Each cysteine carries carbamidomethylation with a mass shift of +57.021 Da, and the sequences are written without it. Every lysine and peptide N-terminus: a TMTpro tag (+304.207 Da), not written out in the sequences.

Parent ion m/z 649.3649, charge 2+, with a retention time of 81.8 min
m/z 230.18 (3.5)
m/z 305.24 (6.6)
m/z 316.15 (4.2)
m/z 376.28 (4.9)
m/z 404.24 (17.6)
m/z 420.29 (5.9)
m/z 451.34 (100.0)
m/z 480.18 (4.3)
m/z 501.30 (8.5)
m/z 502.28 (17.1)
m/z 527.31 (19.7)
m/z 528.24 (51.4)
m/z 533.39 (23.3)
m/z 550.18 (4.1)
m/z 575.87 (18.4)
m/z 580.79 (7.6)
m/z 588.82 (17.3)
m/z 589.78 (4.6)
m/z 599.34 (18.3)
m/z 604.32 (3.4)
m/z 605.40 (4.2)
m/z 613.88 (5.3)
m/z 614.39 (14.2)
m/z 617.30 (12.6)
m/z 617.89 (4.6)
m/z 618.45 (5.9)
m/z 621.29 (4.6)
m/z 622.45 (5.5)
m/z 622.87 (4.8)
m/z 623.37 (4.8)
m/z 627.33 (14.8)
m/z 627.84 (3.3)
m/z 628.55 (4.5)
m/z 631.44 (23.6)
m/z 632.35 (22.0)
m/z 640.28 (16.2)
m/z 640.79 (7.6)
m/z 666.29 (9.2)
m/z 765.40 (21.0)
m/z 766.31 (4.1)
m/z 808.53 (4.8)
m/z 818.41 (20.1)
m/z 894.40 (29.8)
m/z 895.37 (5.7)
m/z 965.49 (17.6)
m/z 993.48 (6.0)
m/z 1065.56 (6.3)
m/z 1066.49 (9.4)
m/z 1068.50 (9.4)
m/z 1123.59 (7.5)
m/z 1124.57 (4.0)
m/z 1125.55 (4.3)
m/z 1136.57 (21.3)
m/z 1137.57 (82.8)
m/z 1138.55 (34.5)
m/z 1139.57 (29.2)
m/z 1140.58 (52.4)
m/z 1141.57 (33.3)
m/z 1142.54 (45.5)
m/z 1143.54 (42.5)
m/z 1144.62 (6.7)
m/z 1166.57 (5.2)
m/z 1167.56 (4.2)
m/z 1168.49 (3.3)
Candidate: VEVWFTGR - confident
Monoisotopic mass: 1296.7151 Da
Observed mass: 1296.715 Da
Order not fixed by the main ion series: none
Fragment assignments: y_7 (894.40), b_2 (533.39), b_3 (632.35), y_6 (765.40), b_4 (818.41), b_1 (404.24), b_5 (965.49), precursor-H2O²⁺ (640.28), b_3-H2O (614.39), b_6 (1066.49), y_5 (666.29), b_7 (1123.59), y_7 isotope (895.37), a_1 (376.28), y_4 (480.18), y_3-NH3 (316.15), y_6 isotope (766.31), b_7 isotope (1124.57), a_3 (604.32)

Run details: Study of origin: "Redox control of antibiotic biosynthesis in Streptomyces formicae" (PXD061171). This one is from Streptomyces formicae. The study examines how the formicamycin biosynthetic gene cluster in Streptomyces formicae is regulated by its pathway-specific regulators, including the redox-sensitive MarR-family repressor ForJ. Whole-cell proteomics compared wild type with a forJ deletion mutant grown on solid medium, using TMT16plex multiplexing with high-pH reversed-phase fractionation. Experimental condition: material: whole-cell biomass; medium: SFM agar; time: 5 days growth. Digestion of the proteins employed trypsin. Data were collected with CID fragmentation on Orbitrap Eclipse. Expect fragment mass errors of up to 0.5 m/z.